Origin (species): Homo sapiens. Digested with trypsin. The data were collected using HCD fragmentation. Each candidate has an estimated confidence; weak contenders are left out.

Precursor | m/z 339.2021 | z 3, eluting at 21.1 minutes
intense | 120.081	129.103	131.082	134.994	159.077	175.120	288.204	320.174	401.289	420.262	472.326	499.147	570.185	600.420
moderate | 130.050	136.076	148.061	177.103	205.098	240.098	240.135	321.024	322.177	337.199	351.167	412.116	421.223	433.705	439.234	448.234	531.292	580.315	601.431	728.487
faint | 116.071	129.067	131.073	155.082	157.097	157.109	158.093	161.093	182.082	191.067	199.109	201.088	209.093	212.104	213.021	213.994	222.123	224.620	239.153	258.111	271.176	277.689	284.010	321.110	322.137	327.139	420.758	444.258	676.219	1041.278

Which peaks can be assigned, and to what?
y(1) +R (175.120) | y(2) +I (288.204) | y(3) +I (401.289) | y(4) +A (472.326) | y(5) +K (600.420) | y(6) +Q (728.487) | b(2) +SA (159.077) | y(1)-H2O (157.109) | y(1)-NH3 (158.093) | y(2)-NH3 (271.176) | y(7)-H2O^2+ (420.262) | a(2) (131.082) | int(AE) (201.088) | int(EQ-H2O) (240.098) | int(EQ) (258.111)

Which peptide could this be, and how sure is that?
SAEQKAIIR [confident]

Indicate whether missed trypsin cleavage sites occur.
The enzyme failed to cut after K5, giving a count of 1.